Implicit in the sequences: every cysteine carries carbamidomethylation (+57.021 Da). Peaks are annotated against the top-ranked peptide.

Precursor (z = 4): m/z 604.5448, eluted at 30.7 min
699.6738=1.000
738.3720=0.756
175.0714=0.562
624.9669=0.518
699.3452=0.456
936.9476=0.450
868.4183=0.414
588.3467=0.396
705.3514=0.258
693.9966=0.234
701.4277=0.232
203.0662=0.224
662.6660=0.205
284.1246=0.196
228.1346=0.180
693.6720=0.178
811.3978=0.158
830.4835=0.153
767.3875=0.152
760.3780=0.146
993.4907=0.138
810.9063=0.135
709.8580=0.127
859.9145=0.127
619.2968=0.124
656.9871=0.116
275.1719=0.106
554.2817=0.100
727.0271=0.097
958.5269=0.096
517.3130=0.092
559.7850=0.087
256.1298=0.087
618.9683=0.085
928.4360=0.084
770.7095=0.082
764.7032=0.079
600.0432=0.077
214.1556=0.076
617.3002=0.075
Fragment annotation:
275.1719  y3
517.3130  y5
588.3467  y6
701.4277  y7
830.4835  y8
958.5269  y9
559.7850  y10(2+)
617.3002  y11(2+)
709.8580  y13(2+)
760.3780  y14(2+)
810.9063  y15(2+)
868.4183  y16(2+)
936.9476  y17(2+)
624.9669  y17(3+)
993.4907  y18(2+)
662.6660  y18(3+)
705.3514  y19(3+)
738.3720  y20(3+)
767.3875  y21(3+)
203.0662  b2
859.9145  y16-17(2+)
928.4360  y17-17(2+)
284.1246  b3-18
175.0714  a2
600.0432  precursor-18(4+)
228.1346  VQ internal
Ranking:
1. DSVQIHDTTGKDCQEIANKGAK (very strong, 99%)
Mods: only the fixed ones
Elemental formula: C98H163N31O38S
Calculated monoisotopic mass: 2414.1496 Da
Precursor mass error: +0.2 ppm
Share of listed intensity explained: 68%
Bonds covered: 17 of 21
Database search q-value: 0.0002
From protein: Fibrinogen gamma chain (Fgg, Q8VCM7)
Organism: Mus musculus
Neutral mass: 2414.150 Da
Residues the ladder does not order: G10-K11, N18-K19, G20-K22

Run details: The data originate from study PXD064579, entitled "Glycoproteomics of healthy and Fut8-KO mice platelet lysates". Derived from Mus musculus. The protease used was trypsin. The measurements used Orbitrap Exploris 480 as the mass spectrometer and HCD for fragmentation.